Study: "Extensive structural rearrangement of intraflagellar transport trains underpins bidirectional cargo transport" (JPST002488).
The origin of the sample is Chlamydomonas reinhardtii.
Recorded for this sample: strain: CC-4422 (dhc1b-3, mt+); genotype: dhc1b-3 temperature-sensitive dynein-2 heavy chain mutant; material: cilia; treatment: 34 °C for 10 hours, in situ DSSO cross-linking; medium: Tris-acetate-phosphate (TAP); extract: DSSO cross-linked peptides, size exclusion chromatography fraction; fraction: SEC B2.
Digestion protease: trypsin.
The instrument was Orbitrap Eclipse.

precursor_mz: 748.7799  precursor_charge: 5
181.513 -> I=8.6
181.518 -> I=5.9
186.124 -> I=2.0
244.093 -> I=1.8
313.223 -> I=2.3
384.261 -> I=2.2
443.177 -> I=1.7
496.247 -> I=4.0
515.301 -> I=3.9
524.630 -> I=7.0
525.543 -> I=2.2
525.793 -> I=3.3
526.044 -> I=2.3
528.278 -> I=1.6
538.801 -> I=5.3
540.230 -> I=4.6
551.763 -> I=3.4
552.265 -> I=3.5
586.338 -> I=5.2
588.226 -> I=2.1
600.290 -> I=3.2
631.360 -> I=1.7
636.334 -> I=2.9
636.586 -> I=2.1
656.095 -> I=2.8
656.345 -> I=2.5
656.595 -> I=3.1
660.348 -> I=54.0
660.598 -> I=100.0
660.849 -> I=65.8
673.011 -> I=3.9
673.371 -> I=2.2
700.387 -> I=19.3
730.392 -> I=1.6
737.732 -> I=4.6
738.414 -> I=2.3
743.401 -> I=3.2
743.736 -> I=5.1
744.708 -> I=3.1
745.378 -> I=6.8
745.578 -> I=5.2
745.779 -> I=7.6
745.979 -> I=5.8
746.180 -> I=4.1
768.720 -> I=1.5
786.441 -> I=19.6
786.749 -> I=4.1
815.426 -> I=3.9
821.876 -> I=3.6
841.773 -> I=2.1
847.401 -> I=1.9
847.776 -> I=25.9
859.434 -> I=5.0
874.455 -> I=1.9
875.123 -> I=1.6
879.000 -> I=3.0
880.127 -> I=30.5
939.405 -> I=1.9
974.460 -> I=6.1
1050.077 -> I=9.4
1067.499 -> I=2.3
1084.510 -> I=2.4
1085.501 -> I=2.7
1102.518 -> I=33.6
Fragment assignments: 313.223 b3, 384.261 b4, 443.177 int. PSEE, 496.247 y5-NH3, 515.301 b5, 524.630 y17^3, 528.278 int. PSSAGK, 538.801 y11^2, 540.230 int. PPSEE, 551.763 b11^2, 552.265 b11^2 isotope, 586.338 b6, 600.290 b12^2, 631.360 y13^2, 656.345 b7-NH3, 673.371 b7, 700.387 y23^3, 730.392 b8, 743.401 y24^3, 743.736 y24^3 isotope, 745.378 precursor-NH3^5, 745.578 precursor-NH3^5 isotope, 745.779 precursor-NH3^5 2nd isotope, 745.979 precursor-NH3^5 3rd isotope, 786.441 y17^2, 815.426 y26^3, 847.776 y27^3, 859.434 b9, 879.000 y19^2, 880.127 y28^3, 974.460 b10, 1050.077 y23^2, 1084.510 b11-H2O, 1085.501 b11-NH3, 1102.518 b11
Possible peptides:
1. KALAMASGEDQPPSEEPSSAGKPAAAGKPAPARAPSPGR | strong
Modified residues: none | Chemical formula: C158H259N49O54S | Precursor error: -3.1 ppm | Intensity explained: 46% | Backbone bonds with an ion: 17 of 38 | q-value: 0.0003 | Measured neutral mass: 3738.863 Da